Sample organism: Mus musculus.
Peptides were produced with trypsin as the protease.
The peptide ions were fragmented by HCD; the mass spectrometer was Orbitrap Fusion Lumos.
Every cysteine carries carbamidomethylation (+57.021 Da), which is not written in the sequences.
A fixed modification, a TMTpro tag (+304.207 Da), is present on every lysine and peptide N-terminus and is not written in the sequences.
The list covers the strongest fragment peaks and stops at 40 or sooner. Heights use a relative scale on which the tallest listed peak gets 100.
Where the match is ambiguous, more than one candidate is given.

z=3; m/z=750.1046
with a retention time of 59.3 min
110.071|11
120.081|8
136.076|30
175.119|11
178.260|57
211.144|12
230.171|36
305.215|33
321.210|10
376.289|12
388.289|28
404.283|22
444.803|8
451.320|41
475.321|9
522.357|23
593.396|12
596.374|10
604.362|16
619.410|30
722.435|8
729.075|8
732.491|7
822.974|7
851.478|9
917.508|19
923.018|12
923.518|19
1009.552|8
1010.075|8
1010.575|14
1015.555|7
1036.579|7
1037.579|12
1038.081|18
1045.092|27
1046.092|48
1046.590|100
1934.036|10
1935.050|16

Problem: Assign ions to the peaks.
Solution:
- y1, 451.320
- y2, 522.357
- y3, 619.410
- y4, 732.491
- y5(2+), 444.803
- y11(2+), 822.974
- y13(2+), 923.018
- b1, 404.283
- b2, 475.321
- b3, 604.362
- a1, 376.289
- H immonium, 110.071
- F immonium, 120.081
- intact tag, 305.215
- y13(2+) M+1, 923.518

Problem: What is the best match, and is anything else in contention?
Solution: VAEFHTELERLPAK (prob. 0.99)

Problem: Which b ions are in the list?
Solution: b1, b2 and b3.

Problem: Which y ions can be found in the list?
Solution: y1, y2, y3, y4, y5, y11 and y13.